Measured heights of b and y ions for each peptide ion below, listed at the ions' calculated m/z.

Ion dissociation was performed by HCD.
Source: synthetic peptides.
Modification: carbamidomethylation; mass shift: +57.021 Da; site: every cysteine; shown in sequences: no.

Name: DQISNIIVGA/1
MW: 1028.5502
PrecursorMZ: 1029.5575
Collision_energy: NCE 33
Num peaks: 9
147.076 3 y2
244.093 84 b2
246.145 4 y3
357.177 52 b3
444.209 15 b4
558.252 28 b5
671.336 100 b6
784.420 22 b7
883.488 5 b8

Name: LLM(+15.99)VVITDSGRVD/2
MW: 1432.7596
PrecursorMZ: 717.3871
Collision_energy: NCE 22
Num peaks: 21
134.045 18 y1
227.175 9 b2
233.113 8 y2
374.211 44 b3
446.236 9 y4
473.279 49 b4
533.268 41 y5
572.348 59 b5
601.334 38 b11++
604.303 100 y11++
648.295 25 y6
650.868 27 b12++
660.845 11 y12++
685.432 33 b6
749.342 72 y7
786.479 12 b7
862.427 92 y8
961.495 54 y9
1060.563 38 y10
1201.661 8 b11
1207.599 9 y11

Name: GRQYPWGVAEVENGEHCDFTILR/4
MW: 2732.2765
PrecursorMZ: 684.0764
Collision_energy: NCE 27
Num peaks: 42
175.119 5 y1
288.203 3 y2
301.656 15 b5++
342.188 3 b3
394.696 8 b6++
401.287 3 y3
423.206 18 b7++
472.741 45 b8++
502.335 4 y4
505.252 21 b4
508.259 14 b9++
530.584 3 y13+++
531.263 6 y8++
572.780 10 b10++
597.277 3 y15+++
602.305 2 b5
622.315 3 b11++
624.296 7 y10++
630.300 1 y16+++
649.403 6 y5
681.317 21 y11++
686.836 2 b12++
743.685 3 y19+++
745.838 44 y12++
764.430 3 y6
788.384 18 b6
795.372 60 y13++
845.405 41 b7
859.894 65 y14++
895.412 100 y15++
924.461 8 y7
944.474 24 b8
944.947 11 y16++
973.457 31 y17++
1015.511 5 b9
1061.520 7 y8
1066.497 5 y18++
1144.553 5 b10
1190.562 1 y9
1247.584 2 y10
1361.627 2 y11
1490.669 1 y12

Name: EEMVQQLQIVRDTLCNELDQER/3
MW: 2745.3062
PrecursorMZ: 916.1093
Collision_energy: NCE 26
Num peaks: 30
175.119 7 y1
259.092 25 b2
304.162 2 y2
390.133 26 b3
432.220 9 y3
489.201 9 b4
532.227 5 y8++
547.247 8 y4
617.260 4 b5
660.331 12 y5
745.319 3 b6
774.857 30 y12++
785.898 4 b13++
789.374 6 y6
824.391 18 y13++
858.403 6 b7
880.933 27 y14++
903.417 8 y7
944.963 53 y15++
1001.505 46 y16++
1043.998 3 b17++
1063.447 20 y8
1065.534 49 y17++
1099.545 3 b9
1129.563 100 y18++
1176.531 6 y9
1179.098 42 y19++
1244.618 21 y20++
1277.579 2 y10
1392.606 5 y11

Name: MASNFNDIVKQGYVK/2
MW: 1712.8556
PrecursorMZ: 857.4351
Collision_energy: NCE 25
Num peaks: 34
147.113 23 y1
203.085 16 b2
246.181 20 y2
290.117 6 b3
404.160 10 b4
409.245 7 y3
466.266 30 y4
551.228 17 b5
582.325 3 y10++
594.325 26 y5
653.316 5 b12++
655.859 16 y11++
665.271 4 b6
712.880 26 y12++
722.420 46 y6
734.848 6 b13++
756.396 100 y13++
780.298 13 b7
784.382 6 b14++
791.915 37 y14++
821.488 39 y7
893.382 8 b8
934.572 26 y8
992.451 15 b9
1049.599 19 y9
1120.546 4 b10
1163.642 46 y10
1248.604 10 b11
1305.626 4 b12
1310.710 17 y11
1424.753 6 y12
1468.689 10 b13
1511.785 6 y13
1567.757 9 b14

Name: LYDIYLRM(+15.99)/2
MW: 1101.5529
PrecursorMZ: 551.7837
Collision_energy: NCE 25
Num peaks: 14
166.053 17 y1
277.155 23 b2
322.154 6 y2
392.182 33 b3
435.238 12 y3
495.242 6 y7++
505.266 5 b4
598.302 41 y4
668.329 2 b5
711.386 21 y5
781.413 1 b6
826.413 100 y6
937.514 5 b7
989.476 19 y7

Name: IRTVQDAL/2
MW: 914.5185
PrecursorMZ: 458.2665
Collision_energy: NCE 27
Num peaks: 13
132.102 41 y1
203.139 11 y2
270.192 4 b2
299.687 6 b5++
357.201 24 b6++
371.240 2 b3
392.719 4 b7++
401.725 1 y7++
470.309 18 b4
598.367 24 b5
713.394 100 b6
784.431 60 b7
802.442 2 y7

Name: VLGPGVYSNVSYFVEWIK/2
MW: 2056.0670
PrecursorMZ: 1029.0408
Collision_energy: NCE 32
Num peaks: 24
147.113 24 y1
213.160 15 b2
260.197 27 y2
270.181 12 b3
424.255 33 b5
446.276 38 y3
523.324 23 b6
575.319 56 y4
674.387 21 y5
686.387 6 b7
821.456 40 y6
887.462 7 b9
894.454 35 y15++
922.965 14 y16++
984.519 33 y7
1071.551 71 y8
1170.619 28 y9
1236.626 6 b12
1284.662 33 y10
1371.694 75 y11
1534.758 100 y12
1633.826 9 y13
1690.848 9 y14
1844.922 5 y16

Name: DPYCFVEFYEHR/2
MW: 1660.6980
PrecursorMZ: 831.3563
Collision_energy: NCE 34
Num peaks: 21
175.119 67 y1
213.087 87 b2
312.178 86 y2
376.150 66 b3
441.220 23 y3
536.181 35 b4
563.769 2 y8++
604.284 37 y4
643.785 10 y9++
683.249 21 b5
725.316 6 y10++
751.352 69 y5
773.843 11 y11++
782.318 10 b6
880.395 100 y6
911.360 4 b7
979.463 75 y7
1058.429 2 b8
1126.532 78 y8
1286.562 51 y9
1449.626 10 y10

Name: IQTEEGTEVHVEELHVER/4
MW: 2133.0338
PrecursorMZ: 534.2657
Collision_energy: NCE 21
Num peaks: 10
242.150 35 b2
327.190 6 y5++
511.927 6 y13+++
554.941 6 y14+++
574.296 3 y9++
597.955 6 y15+++
631.638 100 y16+++
674.324 10 y17+++
767.386 6 y13++
831.908 16 y14++

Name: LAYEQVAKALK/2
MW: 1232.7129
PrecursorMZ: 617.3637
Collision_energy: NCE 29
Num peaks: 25
147.113 49 y1
185.128 29 b2
260.197 21 y2
331.234 26 y3
348.192 13 b3
379.250 7 y7++
443.771 9 y8++
452.250 4 b8++
459.329 21 y4
477.234 11 b4
487.769 6 b9++
525.303 100 y9++
530.366 50 y5
560.822 65 y10++
605.293 9 b5
629.434 63 y6
704.361 9 b6
757.493 81 y7
775.398 8 b7
886.536 45 y8
903.493 12 b8
974.531 32 b9
1049.599 46 y9
1087.615 22 b10
1120.636 12 y10

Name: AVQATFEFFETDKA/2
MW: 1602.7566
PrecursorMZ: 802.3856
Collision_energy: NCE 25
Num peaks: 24
171.113 3 b2
218.150 16 y2
299.171 7 b3
333.177 13 y3
370.208 25 b4
434.225 35 y4
471.256 21 b5
563.267 31 y5
567.261 1 y9++
618.325 6 b6
653.304 2 y11++
710.336 34 y6
747.367 8 b7
757.862 5 b13++
766.867 1 y13++
857.404 37 y7
894.436 8 b8
986.447 47 y8
1041.504 4 b9
1133.515 62 y9
1170.547 5 b10
1234.563 100 y10
1271.594 1 b11
1386.621 2 b12